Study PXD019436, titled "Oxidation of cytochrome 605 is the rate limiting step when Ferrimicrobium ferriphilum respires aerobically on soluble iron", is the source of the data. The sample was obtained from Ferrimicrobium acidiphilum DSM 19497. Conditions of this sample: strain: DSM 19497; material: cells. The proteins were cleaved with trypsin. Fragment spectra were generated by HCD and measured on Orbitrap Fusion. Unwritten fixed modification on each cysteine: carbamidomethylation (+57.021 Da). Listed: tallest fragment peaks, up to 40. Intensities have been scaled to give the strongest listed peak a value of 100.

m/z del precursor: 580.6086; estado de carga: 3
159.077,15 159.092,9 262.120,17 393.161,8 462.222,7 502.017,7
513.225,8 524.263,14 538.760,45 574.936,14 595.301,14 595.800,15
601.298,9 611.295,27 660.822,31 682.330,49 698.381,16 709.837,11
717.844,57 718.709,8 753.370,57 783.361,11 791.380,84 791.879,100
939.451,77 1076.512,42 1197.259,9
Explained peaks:
524.26 y3
611.30 y4
682.33 y5
753.37 y6
939.45 y7
1076.51 y8
538.76 y8 2+
595.30 y9 2+
660.82 y10 2+
717.84 y11 2+
791.38 y12 2+
159.08 b2
783.36 b13 2+
574.94 p-NH3 3+
262.12 internal FN
393.16 internal FNM
159.09 W immonium
595.80 y9 2+ isotope
791.88 y12 2+ isotope
Peptide call: GTFNMIHWAASYWR (99%)
Modifications: none; Molecular formula: C82H110N22O19S; Intensity explained: 90%; Bonds covered: 11 of 13; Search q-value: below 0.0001; Protein: Putative short-chain type dehydrogenase/reductase (FEAC_14920, A0A0D8FTW6); Residues: 127-140; Species: Ferrimicrobium acidiphilum; Observed mass: 1738.804 Da; Residues whose order the peaks leave open: G1-T2, Y12-W13